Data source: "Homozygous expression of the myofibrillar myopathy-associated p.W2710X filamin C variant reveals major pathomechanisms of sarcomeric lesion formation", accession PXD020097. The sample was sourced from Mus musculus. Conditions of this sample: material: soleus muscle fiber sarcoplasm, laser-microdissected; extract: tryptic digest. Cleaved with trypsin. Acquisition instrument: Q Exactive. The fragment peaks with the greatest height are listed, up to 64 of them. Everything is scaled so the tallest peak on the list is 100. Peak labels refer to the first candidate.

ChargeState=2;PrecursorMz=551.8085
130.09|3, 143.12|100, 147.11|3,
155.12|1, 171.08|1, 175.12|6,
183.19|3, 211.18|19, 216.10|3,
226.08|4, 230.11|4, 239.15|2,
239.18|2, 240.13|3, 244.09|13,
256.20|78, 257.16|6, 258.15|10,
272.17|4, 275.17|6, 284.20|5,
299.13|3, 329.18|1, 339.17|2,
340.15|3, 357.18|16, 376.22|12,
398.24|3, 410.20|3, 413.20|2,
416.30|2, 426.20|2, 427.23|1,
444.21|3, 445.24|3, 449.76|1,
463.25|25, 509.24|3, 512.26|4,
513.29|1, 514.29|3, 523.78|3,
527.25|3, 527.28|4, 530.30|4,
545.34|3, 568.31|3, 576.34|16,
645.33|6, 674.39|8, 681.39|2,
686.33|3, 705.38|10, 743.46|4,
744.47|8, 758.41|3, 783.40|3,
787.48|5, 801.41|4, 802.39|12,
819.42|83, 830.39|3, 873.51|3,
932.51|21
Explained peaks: 130.09 y1-NH3, 143.12 a1, 147.11 y1, 216.10 internal-NE-CO, 226.08 internal-NE-H2O, 230.11 internal-TQ, 244.09 internal-NE, 256.20 a2, 257.16 y2-H2O, 258.15 y2-NH3, 275.17 y2, 284.20 b2, 339.17 internal-INE-H2O, 357.18 internal-INE, 376.22 y3, 398.24 b3, 444.21 internal-NELS, 445.24 y4-H2O, 463.25 y4, 527.28 b4, 576.34 y5, 705.38 y6, 801.41 y7-H2O, 802.39 y7-NH3, 819.42 y7, 932.51 y8
Proposed peptide: [Carbamidomethyl]-LINELSTQK
Match probability: 0.85
Error: -0.5 ppm
Matched intensity: 77%
Backbone bonds with an ion: 8 of 8
Protein: Myosin-4 (Myh4, Q5SX39)
Organism: Mus musculus
Measured neutral mass: 1101.602 Da
Residues the ladder does not order: none